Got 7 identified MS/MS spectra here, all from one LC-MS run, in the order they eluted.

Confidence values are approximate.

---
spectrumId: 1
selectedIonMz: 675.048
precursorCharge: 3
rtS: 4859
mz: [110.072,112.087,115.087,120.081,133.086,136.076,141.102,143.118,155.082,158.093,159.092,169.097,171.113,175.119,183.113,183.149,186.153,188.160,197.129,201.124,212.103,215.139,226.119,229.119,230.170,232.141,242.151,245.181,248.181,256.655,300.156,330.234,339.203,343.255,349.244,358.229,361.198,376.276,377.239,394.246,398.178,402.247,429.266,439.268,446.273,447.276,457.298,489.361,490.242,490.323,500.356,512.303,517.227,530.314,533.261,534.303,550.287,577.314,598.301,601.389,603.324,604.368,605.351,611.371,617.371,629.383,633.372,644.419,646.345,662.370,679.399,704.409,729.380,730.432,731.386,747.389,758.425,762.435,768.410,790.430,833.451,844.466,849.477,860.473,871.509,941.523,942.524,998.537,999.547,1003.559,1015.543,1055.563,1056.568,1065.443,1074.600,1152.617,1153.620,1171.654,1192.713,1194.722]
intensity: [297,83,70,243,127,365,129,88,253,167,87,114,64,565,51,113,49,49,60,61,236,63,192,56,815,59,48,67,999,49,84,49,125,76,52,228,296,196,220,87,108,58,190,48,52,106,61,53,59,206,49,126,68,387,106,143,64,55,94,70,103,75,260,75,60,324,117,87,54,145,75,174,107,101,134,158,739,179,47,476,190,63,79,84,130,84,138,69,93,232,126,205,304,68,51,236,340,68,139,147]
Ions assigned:
- imm. R-NH3, 112.09
- y_1-NH3+, 158.09
- imm. W, 159.09
- y_1+, 175.12
- int(PGG), 212.10
- cleaved tag, 230.17
- a_1+, 330.23
- int(PLQ), 339.20
- b_1+, 358.23
- y_2+, 361.20
- b_2+, 429.27
- y_3+, 490.24
- b_3-H2O+, 512.30
- b_3+, 530.31
- a_4+, 601.39
- y_4+, 603.32
- b_4-H2O+, 611.37
- b_4+, 629.38
- a_5+, 730.43
- y_5+, 731.39
- b_5+, 758.43
- y_15++, 833.45
- y_6+, 844.47
- b_6+, 871.51
- y_7+, 941.52
- y_8+, 998.54
- y_9+, 1055.56
- y_10+, 1152.62
Best match: [TMT6plex]-QATVELPGGPLQIEWR
Match probability: 99%
Explained intensity: 38% | Bonds covered: 15 of 15 | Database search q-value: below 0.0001 | Protein: Diaminopimelate epimerase (dapF, Q31LW2)

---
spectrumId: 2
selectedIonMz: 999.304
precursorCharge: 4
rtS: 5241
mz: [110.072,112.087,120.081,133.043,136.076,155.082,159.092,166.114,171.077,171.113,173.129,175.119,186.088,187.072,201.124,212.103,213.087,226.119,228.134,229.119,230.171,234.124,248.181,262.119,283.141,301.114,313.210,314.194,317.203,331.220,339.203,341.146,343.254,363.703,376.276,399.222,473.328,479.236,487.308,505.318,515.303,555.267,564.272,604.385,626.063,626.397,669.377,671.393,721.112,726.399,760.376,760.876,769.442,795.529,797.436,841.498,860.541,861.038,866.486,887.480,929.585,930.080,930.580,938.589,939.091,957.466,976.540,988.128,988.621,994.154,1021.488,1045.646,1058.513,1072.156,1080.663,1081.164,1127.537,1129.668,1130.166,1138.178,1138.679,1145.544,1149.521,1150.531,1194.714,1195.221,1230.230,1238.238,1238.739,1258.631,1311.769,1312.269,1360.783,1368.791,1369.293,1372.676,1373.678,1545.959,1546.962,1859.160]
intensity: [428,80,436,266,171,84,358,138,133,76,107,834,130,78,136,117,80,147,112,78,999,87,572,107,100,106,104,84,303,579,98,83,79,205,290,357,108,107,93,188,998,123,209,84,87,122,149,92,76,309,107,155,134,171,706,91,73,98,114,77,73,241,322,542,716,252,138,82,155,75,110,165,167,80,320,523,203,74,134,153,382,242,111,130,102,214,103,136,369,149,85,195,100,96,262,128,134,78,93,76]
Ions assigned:
- imm. R-NH3, 112.09
- imm. F, 120.08
- imm. C(cam), 133.04
- y_2++, 166.11
- y_1+, 175.12
- int(GGA), 186.09
- int(PGG), 212.10
- int(PGA), 226.12
- cleaved tag, 230.17
- int(PGGA), 283.14
- int(DAN), 301.11
- y_2-H2O+, 313.21
- y_2-NH3+, 314.19
- b_1+, 317.20
- y_2+, 331.22
- int(PLQ), 339.20
- a_3+, 487.31
- b_3+, 515.30
- y_15+++, 626.06
- y_15+++ isotope, 626.40
- b_5+, 669.38
- b_6+, 726.40
- a_7+, 769.44
- int(PGALVK[TMT6plex]), 795.53
- b_7+, 797.44
- y_15-H2O++, 929.59
- y_15-NH3++, 930.08
- y_15-NH3++ isotope, 930.58
- y_15++, 938.59
- y_15++ isotope, 939.09
- b_8+, 957.47
- y_16++, 988.13
- y_16++ isotope, 988.62
- b_9+, 1058.51
- y_18-NH3++, 1072.16
- y_18++, 1080.66
- y_18++ isotope, 1081.16
- b_10-H2O+, 1127.54
- y_19-NH3++, 1129.67
- y_19-NH3++ isotope, 1130.17
- y_19++, 1138.18
- y_19++ isotope, 1138.68
- b_10+, 1145.54
- y_20++, 1194.71
- y_20++ isotope, 1195.22
- y_21++, 1238.24
- y_21++ isotope, 1238.74
- b_11+, 1258.63
- y_22++, 1311.77
- y_22++ isotope, 1312.27
- y_23++, 1368.79
- y_23++ isotope, 1369.29
- b_12+, 1372.68
- b_12+ isotope, 1373.68
- y_15-NH3+, 1859.16
Best match: [TMT6plex]-SPTPGGAC[Carbamidomethyl]TSLNFSLDANVPGALVK[TMT6plex]PLQILADRR
Match probability: 99%
Explained intensity: 68% | Bonds covered: 18 of 33 | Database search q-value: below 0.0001 | Protein: Prephenate dehydratase (pheA, Q31PV8)

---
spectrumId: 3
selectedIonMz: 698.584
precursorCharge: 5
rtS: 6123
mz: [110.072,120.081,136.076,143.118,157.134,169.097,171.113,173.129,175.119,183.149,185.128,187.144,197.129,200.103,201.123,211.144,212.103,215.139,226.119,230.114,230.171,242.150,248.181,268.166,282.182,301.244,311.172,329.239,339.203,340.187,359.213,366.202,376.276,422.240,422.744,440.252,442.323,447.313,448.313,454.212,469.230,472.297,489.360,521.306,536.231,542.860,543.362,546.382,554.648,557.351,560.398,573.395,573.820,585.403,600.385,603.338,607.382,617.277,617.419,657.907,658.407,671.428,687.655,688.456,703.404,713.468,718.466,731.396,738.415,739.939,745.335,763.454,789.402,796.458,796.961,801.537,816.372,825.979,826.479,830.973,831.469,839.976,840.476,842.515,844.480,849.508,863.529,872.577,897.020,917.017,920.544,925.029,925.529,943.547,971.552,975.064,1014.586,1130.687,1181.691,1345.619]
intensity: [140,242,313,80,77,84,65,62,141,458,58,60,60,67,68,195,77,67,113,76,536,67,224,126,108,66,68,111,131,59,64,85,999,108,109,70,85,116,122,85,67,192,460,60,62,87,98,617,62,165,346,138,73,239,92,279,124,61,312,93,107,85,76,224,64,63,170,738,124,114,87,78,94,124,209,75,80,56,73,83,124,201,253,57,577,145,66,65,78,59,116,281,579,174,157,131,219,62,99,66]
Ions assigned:
- imm. Y, 136.08
- int(AGT-H2O), 212.10
- int(PAG), 226.12
- int(AGT), 230.11
- cleaved tag, 230.17
- int(AGI), 242.15
- int(VAP), 268.17
- int(PLA), 282.18
- int(VAPA), 339.20
- b_1+, 359.21
- y_1+, 376.28
- int(PAGPM), 454.21
- b_2+, 472.30
- y_2+, 489.36
- y_3+, 546.38
- b_3+, 603.34
- int(PAGPMY), 617.28
- y_4+, 617.42
- a_4+, 703.40
- y_5+, 718.47
- b_4+, 731.40
- b_5+, 844.48
- y_6+, 849.51
- y_7+, 920.54
- b_6+, 943.55
- b_7+, 1014.59
- y_9+, 1130.69
Best match: [TMT6plex]-EIMQLVAPAGPMYQAGTLSGNPLAMTAGIK[TMT6plex]
Match probability: 99%
Explained intensity: 44% | Bonds covered: 15 of 29 | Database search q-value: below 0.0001

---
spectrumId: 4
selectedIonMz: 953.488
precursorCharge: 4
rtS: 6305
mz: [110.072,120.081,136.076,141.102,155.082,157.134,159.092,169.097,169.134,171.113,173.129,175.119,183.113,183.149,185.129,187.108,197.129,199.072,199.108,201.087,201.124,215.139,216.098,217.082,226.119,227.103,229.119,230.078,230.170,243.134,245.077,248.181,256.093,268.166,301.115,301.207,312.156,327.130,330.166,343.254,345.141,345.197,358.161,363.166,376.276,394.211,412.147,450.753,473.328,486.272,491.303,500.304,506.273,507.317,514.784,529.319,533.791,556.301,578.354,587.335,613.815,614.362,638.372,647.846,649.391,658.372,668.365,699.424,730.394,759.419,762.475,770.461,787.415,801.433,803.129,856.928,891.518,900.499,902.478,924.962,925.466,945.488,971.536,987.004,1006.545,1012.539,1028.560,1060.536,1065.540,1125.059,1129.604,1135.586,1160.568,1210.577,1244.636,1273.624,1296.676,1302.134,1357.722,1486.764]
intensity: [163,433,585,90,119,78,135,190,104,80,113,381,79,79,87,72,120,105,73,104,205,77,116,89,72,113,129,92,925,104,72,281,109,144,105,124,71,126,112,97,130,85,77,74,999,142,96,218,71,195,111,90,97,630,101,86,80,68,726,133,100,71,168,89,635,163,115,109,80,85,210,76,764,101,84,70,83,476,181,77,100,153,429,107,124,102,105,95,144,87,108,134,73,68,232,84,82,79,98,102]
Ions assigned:
- imm. F, 120.08
- int(LA-CO), 157.13
- int(VS-H2O), 169.10
- int(SL-CO), 173.13
- int(SL-H2O), 183.11
- int(LA), 185.13
- int(VS), 187.11
- int(TD-H2O), 199.07
- int(AE), 201.09
- int(SL), 201.12
- int(EL-CO), 215.14
- int(SQ), 216.10
- int(TD), 217.08
- int(DL), 229.12
- int(GGD), 230.08
- cleaved tag, 230.17
- int(EL), 243.13
- int(ED), 245.08
- int(AGGD), 301.12
- b_1+, 301.21
- int(TDL-H2O), 312.16
- int(ESQ-H2O), 327.13
- int(TDL), 330.17
- int(ESQ), 345.14
- int(DLE), 358.16
- int(SQF), 363.17
- y_1+, 376.28
- b_3+, 500.30
- y_2+, 507.32
- y_3+, 578.35
- b_4+, 587.34
- y_4+, 649.39
- b_5+, 658.37
- a_6+, 759.42
- y_5+, 762.48
- b_6+, 787.42
- y_6+, 891.52
- b_7+, 900.50
- b_8+, 971.54
- y_7+, 1006.55
- b_9+, 1028.56
- b_10+, 1129.60
- y_8+, 1135.59
- b_11+, 1244.64
- b_12+, 1357.72
- b_13+, 1486.76
Best match: [TMT6plex]-AQASAELAGTDLESQFVSLEAGGDVEDELAAMK[TMT6plex]
Match probability: 99%
Explained intensity: 61% | Bonds covered: 20 of 32 | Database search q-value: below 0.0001 | Protein: Membrane-associated 30 kD protein-like (Synpcc7942_0794, Q31Q43)

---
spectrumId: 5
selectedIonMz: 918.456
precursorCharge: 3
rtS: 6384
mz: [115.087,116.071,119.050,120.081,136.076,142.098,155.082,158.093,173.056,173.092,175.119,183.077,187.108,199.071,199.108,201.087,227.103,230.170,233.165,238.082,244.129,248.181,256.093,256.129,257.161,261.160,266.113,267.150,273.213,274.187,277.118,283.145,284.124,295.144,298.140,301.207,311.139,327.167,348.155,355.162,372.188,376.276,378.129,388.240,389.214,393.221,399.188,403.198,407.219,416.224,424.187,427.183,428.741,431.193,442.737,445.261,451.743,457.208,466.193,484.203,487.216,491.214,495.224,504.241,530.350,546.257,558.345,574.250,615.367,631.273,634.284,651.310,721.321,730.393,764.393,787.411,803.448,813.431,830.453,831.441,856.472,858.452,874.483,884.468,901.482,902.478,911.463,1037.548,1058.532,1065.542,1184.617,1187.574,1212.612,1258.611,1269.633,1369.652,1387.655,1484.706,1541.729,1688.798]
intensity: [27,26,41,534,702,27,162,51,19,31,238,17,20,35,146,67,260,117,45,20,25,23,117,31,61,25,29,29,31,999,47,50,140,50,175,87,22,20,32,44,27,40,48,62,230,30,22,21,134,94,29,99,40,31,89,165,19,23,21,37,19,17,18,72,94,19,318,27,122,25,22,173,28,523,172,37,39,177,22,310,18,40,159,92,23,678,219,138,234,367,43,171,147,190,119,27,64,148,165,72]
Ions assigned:
- imm. F, 120.08
- imm. Y, 136.08
- int(GP), 155.08
- y_1-NH3+, 158.09
- int(GD), 173.06
- int(TA), 173.09
- y_1+, 175.12
- int(EA-H2O), 183.08
- int(PE-CO), 199.11
- int(EA), 201.09
- int(PE), 227.10
- cleaved tag, 230.17
- int(FI-CO), 233.17
- y_2-NH3+, 257.16
- int(FI), 261.16
- int(GPE-H2O), 266.11
- int(FF-CO), 267.15
- a_1+, 273.21
- y_2+, 274.19
- int(EF), 277.12
- int(YF-CO), 283.15
- int(GPE), 284.12
- int(FF), 295.14
- int(PEA), 298.14
- b_1+, 301.21
- int(YF), 311.14
- int(AEF), 348.16
- int(GPEA), 355.16
- y_3-NH3+, 372.19
- int(FDD), 378.13
- b_2+, 388.24
- y_3+, 389.21
- int(EFF), 424.19
- int(PEAE), 427.18
- int(FGPE), 431.19
- b_3+, 445.26
- y_4-NH3+, 487.22
- int(IFDD), 491.21
- int(AEFF), 495.22
- y_4+, 504.24
- a_4+, 530.35
- b_4+, 558.35
- int(PEAEF), 574.25
- b_5+, 615.37
- y_5-NH3+, 634.28
- y_5+, 651.31
- int(PEAEFF), 721.32
- b_6+, 730.39
- y_6+, 764.39
- a_7+, 803.45
- b_7-H2O+, 813.43
- b_7+, 831.44
- a_8+, 874.48
- b_8-H2O+, 884.47
- b_8+, 902.48
- y_7+, 911.46
- a_9+, 1037.55
- y_8+, 1058.53
- b_9+, 1065.54
- a_10+, 1184.62
- y_9+, 1187.57
- b_10+, 1212.61
- y_10+, 1258.61
- b_11+, 1269.63
- y_11-H2O+, 1369.65
- y_11+, 1387.66
- y_12+, 1484.71
- y_13+, 1541.73
- y_14+, 1688.80
Best match: [TMT6plex]-ASGIGDTAYFGPEAEFFIFDDVR
Match probability: 90%
Explained intensity: 90% | Bonds covered: 22 of 22 | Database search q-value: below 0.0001

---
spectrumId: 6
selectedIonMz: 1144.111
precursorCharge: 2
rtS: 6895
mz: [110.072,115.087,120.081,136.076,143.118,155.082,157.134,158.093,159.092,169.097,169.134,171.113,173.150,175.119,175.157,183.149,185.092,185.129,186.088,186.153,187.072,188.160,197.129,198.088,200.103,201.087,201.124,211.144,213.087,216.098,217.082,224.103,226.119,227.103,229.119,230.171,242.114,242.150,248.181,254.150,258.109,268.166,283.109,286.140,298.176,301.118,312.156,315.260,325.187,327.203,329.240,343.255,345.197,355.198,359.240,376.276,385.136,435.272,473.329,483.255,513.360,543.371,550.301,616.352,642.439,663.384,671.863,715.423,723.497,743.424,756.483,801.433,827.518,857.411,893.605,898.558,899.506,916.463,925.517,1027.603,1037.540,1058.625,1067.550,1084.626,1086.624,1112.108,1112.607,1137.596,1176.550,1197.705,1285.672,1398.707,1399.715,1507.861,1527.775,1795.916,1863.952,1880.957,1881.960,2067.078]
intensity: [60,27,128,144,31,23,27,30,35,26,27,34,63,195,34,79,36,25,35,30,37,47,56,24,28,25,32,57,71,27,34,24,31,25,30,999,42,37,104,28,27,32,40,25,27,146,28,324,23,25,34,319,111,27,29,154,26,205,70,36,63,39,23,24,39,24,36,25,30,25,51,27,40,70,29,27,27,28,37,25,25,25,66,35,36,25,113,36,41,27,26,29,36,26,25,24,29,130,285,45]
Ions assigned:
- imm. F, 120.08
- imm. Y, 136.08
- y_1-NH3+, 158.09
- y_1+, 175.12
- int(PSG-H2O), 224.10
- cleaved tag, 230.17
- int(PSG), 242.11
- a_1+, 315.26
- b_1+, 343.26
- int(PSGL), 355.20
- y_3+, 435.27
- int(PSGLQ), 483.26
- y_4+, 550.30
- y_5+, 663.38
- y_7+, 925.52
- y_8-NH3+, 1037.54
- a_8+, 1058.63
- b_8+, 1086.62
- parent-CH4SO++, 1112.11
- y_9-CH4SO+, 1137.60
- y_11-CH4SO+, 1398.71
- y_11-CH4SO+ isotope, 1399.72
- y_16-CH4SO+, 1880.96
- y_16-CH4SO+ isotope, 1881.96
Best match: [TMT6plex]-IPSGLQNFM[Oxidation]EYVLDFIR
Match probability: 90%
Explained intensity: 50% | Bonds covered: 7 of 16 | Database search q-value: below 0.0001 | Protein: ATP synthase subunit a (atpB, Q31RF6)

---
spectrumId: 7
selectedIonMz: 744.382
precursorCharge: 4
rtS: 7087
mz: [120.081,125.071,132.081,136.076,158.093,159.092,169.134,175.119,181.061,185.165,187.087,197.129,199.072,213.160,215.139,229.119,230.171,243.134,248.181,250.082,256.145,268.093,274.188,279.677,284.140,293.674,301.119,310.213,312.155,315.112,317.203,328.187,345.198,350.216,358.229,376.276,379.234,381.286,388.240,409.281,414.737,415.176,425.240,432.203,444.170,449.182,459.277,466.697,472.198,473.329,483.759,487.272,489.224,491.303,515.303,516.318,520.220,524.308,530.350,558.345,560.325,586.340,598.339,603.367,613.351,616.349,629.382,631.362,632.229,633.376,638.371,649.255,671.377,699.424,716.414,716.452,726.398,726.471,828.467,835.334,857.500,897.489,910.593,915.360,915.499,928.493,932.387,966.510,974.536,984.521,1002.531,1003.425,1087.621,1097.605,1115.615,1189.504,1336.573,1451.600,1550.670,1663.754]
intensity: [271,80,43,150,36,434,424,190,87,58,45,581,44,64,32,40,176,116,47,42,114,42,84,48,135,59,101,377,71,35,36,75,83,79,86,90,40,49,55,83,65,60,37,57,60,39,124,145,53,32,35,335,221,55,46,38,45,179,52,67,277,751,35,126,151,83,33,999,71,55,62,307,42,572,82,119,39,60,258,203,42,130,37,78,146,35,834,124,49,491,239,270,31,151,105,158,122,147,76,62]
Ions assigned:
- imm. F, 120.08
- y_1-NH3+, 158.09
- imm. W, 159.09
- int(PV-CO), 169.13
- y_1+, 175.12
- int(VL-CO), 185.17
- int(PV), 197.13
- int(VL), 213.16
- int(LE-CO), 215.14
- int(EV), 229.12
- cleaved tag, 230.17
- int(LE), 243.13
- int(PW-CO), 256.15
- int(PW), 284.14
- int(IPV), 310.21
- int(C[Carbamidomethyl]GP), 315.11
- int(LVD), 328.19
- b_1+, 358.23
- int(PVLV), 409.28
- y_3-NH3+, 415.18
- y_3+, 432.20
- int(PWC[Carbamidomethyl]), 444.17
- int(DFW), 449.18
- a_2+, 459.28
- y_7++, 466.70
- y_4-NH3+, 472.20
- b_2+, 487.27
- y_4+, 489.22
- int(DFWA), 520.22
- int(PVLVD), 524.31
- a_3+, 558.35
- b_3+, 586.34
- y_5-NH3+, 632.23
- y_5+, 649.26
- int(PVLVDF), 671.38
- b_4+, 699.42
- b_5+, 828.47
- y_6+, 835.33
- b_6-H2O+, 897.49
- y_7-NH3+, 915.36
- b_6+, 915.50
- y_7+, 932.39
- a_7+, 974.54
- b_7-H2O+, 984.52
- b_7+, 1002.53
- y_8+, 1003.43
- a_8+, 1087.62
- b_8-H2O+, 1097.61
- b_8+, 1115.62
- y_9+, 1189.50
- y_10+, 1336.57
- y_11+, 1451.60
- y_12+, 1550.67
- y_13+, 1663.75
Best match: [TMT6plex]-QEVLESSIPVLVDFWAPWC[Carbamidomethyl]GPC[Carbamidomethyl]R
Match probability: 90%
Explained intensity: 71% | Bonds covered: 20 of 22 | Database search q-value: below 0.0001 | Protein: Thioredoxin 1 (trxA, P12243)

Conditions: The sample analysed here came from Synechococcus elongatus PCC 7942 = FACHB-805. Recorded for this sample: strain: PCC 7942; method: TMT labelling, nanoLC-MS/MS Q Exactive HF-X, HCD DDA; mixed conditions: uninduced, 2 h induced, 4 h induced degron system (3 replicates each). Proteolytic enzyme: trypsin.